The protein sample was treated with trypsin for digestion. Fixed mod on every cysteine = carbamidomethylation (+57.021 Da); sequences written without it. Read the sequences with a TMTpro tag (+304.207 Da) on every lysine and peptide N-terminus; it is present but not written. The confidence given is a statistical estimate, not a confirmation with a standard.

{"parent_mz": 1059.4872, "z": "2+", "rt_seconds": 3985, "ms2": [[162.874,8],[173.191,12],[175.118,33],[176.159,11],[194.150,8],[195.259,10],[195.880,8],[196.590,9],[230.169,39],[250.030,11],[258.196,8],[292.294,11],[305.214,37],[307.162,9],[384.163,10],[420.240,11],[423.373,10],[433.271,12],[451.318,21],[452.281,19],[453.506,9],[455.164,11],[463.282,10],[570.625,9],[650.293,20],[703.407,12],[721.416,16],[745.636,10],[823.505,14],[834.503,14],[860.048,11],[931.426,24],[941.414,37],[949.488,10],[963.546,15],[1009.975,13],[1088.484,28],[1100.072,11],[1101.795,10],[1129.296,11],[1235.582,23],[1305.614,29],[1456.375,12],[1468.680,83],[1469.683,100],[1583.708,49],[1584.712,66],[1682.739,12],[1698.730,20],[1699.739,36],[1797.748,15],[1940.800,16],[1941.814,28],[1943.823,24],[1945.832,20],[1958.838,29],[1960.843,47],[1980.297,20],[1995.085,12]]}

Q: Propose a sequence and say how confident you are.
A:
  DDDYAGFVFGYQSSSR: 99%

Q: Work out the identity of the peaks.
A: 1469.683 y13 iso1; 1468.680 y13; 1584.712 y14 iso1; 1583.708 y14; 941.414 b6; 305.214 whole tag; 1699.739 y15 iso1; 175.118 y1; 1305.614 y12; 1088.484 b7; 931.426 y8; 650.293 b3; 1698.730 y15; 420.240 b1

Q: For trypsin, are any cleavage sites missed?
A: There are none.

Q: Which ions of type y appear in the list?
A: y1, y8, y12, y13, y14 and y15.

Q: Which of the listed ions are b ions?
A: b1, b3, b6 and b7.